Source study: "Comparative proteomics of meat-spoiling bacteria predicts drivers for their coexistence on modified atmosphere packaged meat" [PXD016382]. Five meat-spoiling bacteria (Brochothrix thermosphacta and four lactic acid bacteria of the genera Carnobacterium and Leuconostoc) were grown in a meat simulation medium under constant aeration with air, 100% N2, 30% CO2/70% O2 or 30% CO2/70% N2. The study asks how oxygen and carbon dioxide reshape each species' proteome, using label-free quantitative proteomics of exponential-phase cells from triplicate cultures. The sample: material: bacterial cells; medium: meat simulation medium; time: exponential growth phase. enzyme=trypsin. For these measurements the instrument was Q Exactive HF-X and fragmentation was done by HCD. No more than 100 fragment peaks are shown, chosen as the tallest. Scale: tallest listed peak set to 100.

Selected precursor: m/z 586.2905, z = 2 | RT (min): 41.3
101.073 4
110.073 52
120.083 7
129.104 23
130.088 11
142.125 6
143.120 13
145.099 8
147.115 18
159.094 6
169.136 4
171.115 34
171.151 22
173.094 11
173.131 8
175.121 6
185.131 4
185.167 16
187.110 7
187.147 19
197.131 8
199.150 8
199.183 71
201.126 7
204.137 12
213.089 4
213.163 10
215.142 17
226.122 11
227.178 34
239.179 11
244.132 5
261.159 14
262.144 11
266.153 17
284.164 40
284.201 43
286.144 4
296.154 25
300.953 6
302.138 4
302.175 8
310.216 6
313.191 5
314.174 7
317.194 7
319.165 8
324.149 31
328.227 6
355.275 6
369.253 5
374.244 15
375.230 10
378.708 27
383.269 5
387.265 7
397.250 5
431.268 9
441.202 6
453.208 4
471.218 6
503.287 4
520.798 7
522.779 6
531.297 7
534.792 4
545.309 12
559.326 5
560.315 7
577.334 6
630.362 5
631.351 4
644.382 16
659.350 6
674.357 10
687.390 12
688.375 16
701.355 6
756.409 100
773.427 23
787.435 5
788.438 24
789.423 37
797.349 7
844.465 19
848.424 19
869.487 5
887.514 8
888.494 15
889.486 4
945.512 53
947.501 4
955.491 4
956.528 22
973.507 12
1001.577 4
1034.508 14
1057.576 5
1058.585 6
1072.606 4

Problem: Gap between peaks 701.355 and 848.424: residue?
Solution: Peak-to-peak difference 147.069; matches phenylalanine (F), residue mass 147.068.

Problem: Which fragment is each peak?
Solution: 110.073 imm(H); 120.083 imm(F); 129.104 y1-H2O; 130.088 y1-NH3; 147.115 y1; 159.094 imm(W); 244.132 y2-H2O; 262.144 y2; 296.154 a2; 324.149 b2; 375.230 y3; 453.208 b3-H2O; 471.218 b3; 701.355 y6; 797.349 b6; 848.424 y7; 1034.508 y8

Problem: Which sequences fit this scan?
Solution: HWFNPDLDK
Certainty: 99%
Likely co-fragmented peptide: LLTAEVNGINK, 2+, precursor 586.35. Ions: 227.178 b2; 261.159 y2; 328.227 b3; 374.244 y3; 431.268 y4; 545.309 y5; 644.382 y6; 773.427 y7; 844.465 y8; 945.512 y9